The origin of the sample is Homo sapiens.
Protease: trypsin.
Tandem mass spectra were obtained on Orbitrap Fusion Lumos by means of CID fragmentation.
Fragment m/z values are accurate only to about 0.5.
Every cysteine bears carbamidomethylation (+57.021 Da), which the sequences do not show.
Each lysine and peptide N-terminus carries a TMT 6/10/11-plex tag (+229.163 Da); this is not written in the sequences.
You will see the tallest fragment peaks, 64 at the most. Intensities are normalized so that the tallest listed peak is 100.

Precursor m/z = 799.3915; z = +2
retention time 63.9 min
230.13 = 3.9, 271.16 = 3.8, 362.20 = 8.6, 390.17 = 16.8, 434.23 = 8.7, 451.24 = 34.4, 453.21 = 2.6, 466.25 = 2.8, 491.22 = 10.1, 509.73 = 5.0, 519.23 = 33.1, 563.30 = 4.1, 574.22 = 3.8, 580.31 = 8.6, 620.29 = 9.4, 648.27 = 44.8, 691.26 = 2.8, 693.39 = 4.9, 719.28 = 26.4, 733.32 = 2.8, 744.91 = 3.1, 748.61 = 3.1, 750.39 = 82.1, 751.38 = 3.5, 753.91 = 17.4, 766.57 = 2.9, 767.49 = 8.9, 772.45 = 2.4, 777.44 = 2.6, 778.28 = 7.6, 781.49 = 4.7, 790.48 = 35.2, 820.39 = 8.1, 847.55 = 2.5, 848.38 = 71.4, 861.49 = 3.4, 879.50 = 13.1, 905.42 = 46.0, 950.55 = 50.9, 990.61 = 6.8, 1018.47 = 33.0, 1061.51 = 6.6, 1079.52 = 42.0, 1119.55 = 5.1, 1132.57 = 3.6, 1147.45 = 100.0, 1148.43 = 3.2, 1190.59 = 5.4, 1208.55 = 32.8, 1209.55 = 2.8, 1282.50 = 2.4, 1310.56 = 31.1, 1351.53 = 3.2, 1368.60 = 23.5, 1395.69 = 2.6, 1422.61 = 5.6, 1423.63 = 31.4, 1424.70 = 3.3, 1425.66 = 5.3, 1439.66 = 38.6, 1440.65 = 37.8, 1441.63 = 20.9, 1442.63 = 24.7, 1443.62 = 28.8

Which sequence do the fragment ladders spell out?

A neutral mass of 1596.768 Da follows from the precursor at m/z 799.3915 with charge 2+.

y ladder (C-terminus first), start = water + proton (19.018):
y? 451.24: +432.22 = an unresolved gap
y? 580.31: +129.07 = E
y? 693.39: +113.08 = L/I
y? 750.39: +57.00 = G
y? 879.50: +129.11 = E
y? 950.55: +71.05 = A
y? 1079.52: +128.97 = E
y? 1208.55: +129.03 = E
Delta (MH+ - last y): 389.23 = C(+57.02) with the terminal +229.16

b ions in order from the N-terminus, measured from a proton (1.007):
b1 390.17: +389.16 = C(+57.02) with the terminal +229.16
b2 519.23: +129.06 = E
b3 648.27: +129.04 = E
b4 719.28: +71.01 = A
b5 848.38: +129.10 = E
b6 905.42: +57.04 = G
b7 1018.47: +113.05 = L/I
b8 1147.45: +128.98 = E
b9 1310.56: +163.11 = Y
b10 1423.63: +113.07 = L/I
Difference between MH+ less water and the last b ion: 156.14 = R

The peptide in the match is CEEAEGIEYLR, at 1596.766 Da by calculation. The masses do not tell L from I, so that choice is not read from the ladders.

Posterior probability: 99%
Labelled peaks: y3 451.24; y4 580.31; y5 693.39; y6 750.39; y7 879.50; y8 950.55; y9 1079.52; y10 1208.55; b1 390.17; b2 519.23; b3 648.27; b4 719.28; b5 848.38; b6 905.42; b7 1018.47; b8 1147.45; b9 1310.56; b10 1423.63; y2-NH3 271.16; y3-NH3 434.23; y4-NH3 563.30; y6-NH3 733.32; y7-H2O 861.49; y9-H2O 1061.51; y10-H2O 1190.59; a1 362.20; a2 491.22; a3 620.29; a4 691.26; a5 820.39; a8 1119.55; a9 1282.50; a10 1395.69; prec-H2O²⁺ 790.48; y6 M+1 751.38; b8 M+1 1148.43; y10 M+1 1209.55; b10 M+1 1424.70